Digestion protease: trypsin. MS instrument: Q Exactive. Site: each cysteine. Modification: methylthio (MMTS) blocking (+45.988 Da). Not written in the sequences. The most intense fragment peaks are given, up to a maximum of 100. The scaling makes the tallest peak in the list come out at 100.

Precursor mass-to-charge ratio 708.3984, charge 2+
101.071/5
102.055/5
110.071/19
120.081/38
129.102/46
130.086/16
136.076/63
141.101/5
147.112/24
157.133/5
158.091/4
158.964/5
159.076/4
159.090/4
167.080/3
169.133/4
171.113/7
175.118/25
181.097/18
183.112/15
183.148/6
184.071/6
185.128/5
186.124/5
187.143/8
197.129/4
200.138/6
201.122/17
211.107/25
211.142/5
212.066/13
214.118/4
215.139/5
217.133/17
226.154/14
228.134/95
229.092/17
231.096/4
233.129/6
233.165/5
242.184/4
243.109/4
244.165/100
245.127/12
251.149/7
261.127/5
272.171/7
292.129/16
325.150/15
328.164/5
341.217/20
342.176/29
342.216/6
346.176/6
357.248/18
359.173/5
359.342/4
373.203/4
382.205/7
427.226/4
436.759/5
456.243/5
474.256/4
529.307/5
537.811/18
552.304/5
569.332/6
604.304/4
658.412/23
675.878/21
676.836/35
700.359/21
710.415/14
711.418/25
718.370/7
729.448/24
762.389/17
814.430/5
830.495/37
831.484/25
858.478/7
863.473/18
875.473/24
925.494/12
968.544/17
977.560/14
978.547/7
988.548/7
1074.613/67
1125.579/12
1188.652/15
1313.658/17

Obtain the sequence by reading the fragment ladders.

From precursor m/z 708.3984 and charge 2+, the neutral mass comes to 1414.782 Da.

Here is the y series, read from the C-terminus and starting from water plus a proton (19.018):
y1 147.112: +128.094 = K
y2 244.165: +97.053 = P
y3 357.248: +113.083 = L/I
y 658.412: +301.164 = a gap, not read here
y 729.448: +71.036 = A
y 830.495: +101.047 = T
y 977.560: +147.065 = F
y 1074.613: +97.053 = P
y 1188.652: +114.039 = N
What remains between the final y ion and the whole peptide (MH+)? 227.14 = maybe A + R, or L/I + N, or Q + V; order not shown

With a proton (1.007) as the starting point, the b ladder from the N-terminus reads:
b2 228.134: +227.127 = maybe A + R, or L/I + N, or Q + V; order not shown
b3 342.176: +114.042 = N

Sequence with mass gaps: [gap 227.127]NPFTA[gap 301.164]LPK. L is written for L/I.

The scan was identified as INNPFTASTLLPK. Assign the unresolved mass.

IN accounts for the 227.127 gap (calc. 227.127).
STL accounts for the 301.164 gap (calc. 301.164).
Calculated mass 1414.782 Da; observed 1414.782 Da.

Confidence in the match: high
Fragment ions: {"147.112": "y1", "244.165": "y2", "357.248": "y3", "658.412": "y6", "729.448": "y7", "830.495": "y8", "977.560": "y9", "1074.613": "y10", "537.811": "y10^2+", "1188.652": "y11", "228.134": "b2", "342.176": "b3", "129.102": "y1-H2O", "130.086": "y1-NH3", "226.154": "y2-H2O", "211.107": "b2-NH3", "325.150": "b3-NH3", "200.138": "a2", "159.076": "internal-AS", "183.148": "internal-LP-CO", "187.143": "internal-TL-CO", "197.129": "internal-TL-H2O", "211.142": "internal-LP", "215.139": "internal-TL", "217.133": "internal-PF-CO", "229.092": "internal-NN", "245.127": "internal-PF", "328.164": "internal-PFT-H2O", "346.176": "internal-PFT", "120.081": "immonium F"}